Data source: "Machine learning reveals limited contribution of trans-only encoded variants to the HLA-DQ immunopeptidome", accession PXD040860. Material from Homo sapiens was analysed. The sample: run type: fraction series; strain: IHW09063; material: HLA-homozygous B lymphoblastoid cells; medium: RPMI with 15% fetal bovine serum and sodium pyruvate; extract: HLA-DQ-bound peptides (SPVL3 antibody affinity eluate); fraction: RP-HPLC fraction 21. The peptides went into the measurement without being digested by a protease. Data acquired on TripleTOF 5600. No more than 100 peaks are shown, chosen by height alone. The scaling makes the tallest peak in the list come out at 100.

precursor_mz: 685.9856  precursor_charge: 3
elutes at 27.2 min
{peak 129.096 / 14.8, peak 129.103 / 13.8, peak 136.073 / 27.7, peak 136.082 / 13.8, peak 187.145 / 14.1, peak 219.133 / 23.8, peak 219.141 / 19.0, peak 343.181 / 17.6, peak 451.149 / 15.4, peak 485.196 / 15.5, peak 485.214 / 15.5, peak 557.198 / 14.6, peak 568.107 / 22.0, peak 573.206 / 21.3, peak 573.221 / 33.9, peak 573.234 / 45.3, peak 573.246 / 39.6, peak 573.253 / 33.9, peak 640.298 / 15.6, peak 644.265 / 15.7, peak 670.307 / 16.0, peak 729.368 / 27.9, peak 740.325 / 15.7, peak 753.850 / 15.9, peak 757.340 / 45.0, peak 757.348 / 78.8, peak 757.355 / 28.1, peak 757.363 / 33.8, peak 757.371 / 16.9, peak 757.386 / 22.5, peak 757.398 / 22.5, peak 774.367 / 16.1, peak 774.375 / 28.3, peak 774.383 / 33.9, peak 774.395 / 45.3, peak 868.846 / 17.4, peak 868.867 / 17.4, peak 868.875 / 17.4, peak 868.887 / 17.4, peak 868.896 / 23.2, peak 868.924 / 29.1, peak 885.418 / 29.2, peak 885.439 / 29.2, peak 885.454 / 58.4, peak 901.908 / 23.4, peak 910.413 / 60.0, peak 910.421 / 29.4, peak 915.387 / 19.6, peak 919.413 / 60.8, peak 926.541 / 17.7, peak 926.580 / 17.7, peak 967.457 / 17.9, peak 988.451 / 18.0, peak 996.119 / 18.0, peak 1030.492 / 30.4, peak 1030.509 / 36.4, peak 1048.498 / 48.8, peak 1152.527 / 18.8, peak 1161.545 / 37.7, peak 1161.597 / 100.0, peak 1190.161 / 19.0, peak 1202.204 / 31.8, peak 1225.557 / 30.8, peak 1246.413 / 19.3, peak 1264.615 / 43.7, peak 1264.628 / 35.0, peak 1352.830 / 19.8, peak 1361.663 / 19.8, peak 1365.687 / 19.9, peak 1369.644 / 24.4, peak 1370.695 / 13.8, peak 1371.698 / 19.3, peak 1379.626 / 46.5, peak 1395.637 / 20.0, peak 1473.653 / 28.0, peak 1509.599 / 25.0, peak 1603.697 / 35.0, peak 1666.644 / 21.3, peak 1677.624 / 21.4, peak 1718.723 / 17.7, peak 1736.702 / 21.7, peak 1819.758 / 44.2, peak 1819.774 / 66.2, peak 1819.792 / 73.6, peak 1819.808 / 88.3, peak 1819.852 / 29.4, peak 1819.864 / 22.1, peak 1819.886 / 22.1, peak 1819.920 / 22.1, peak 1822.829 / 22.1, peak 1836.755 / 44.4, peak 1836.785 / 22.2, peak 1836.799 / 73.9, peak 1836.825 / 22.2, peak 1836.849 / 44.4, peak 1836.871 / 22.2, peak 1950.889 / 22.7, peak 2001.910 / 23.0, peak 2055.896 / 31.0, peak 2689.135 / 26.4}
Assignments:
1161.597 b_10
757.348 b_7
1819.792 b_16-H2O
919.413 b_16++
910.413 b_16-H2O++
1048.498 b_9
1379.626 b_12
1264.615 b_11
1603.697 b_14-H2O
573.221 b_5
1030.492 b_9-H2O
885.439 b_8
136.073 immonium Y
219.133 y_2
1950.889 b_17
1736.702 b_15
967.457 b_17-NH3++
1718.723 b_15-H2O
868.875 b_15++
740.325 b_7-NH3
Plausible peptides:
  DDRADLAKYICDNQDTIS	0.98
Calculated monoisotopic mass: 2054.9215 Da | Error: +6.5 ppm | Bond coverage: 10 of 17 | From protein: Albumin (ALB, P02769) | Position in protein: 278-295 | Protein's organism: Bos taurus